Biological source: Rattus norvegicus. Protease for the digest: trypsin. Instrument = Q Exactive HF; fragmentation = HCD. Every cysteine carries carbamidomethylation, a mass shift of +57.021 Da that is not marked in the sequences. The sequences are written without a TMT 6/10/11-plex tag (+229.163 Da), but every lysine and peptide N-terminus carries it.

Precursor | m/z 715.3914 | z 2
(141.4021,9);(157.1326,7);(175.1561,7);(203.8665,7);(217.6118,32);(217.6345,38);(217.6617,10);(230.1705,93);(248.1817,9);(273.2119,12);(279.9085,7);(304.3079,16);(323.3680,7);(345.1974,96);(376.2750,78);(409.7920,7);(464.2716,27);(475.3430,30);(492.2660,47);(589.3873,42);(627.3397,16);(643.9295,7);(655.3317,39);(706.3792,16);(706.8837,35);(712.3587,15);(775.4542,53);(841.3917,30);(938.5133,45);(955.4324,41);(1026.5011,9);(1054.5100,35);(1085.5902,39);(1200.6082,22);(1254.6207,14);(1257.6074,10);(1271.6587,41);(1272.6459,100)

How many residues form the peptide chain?
The peptide is 8 residues long.

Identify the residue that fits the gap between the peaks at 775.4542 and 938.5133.
Spacing 163.0591 -> tyrosine (Y), residue mass 163.0633.

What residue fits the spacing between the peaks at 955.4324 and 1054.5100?
The gap amounts to 99.0776; the matching residue is valine (V) at residue mass 99.0684.

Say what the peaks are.
y1: 376.2750
y2: 475.3430
y3: 589.3873
y5: 775.4542
y6: 938.5133
y7: 1085.5902
b1: 345.1974
b2: 492.2660
b3: 655.3317
b4: 712.3587
b5: 841.3917
b6: 955.4324
b7: 1054.5100
a2: 464.2716
a3: 627.3397
p-H2O^2+: 706.3792
p-NH3^2+: 706.8837
tag ion: 230.1705

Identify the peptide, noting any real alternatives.
DFYGENVK
Posterior probability: 99%

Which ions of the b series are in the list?
b1, b2, b3, b4, b5, b6 and b7.

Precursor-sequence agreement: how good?
From the calculated m/z, 715.3900, an error of +1.9 ppm follows.

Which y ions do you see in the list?
y1, y2, y3, y5, y6 and y7.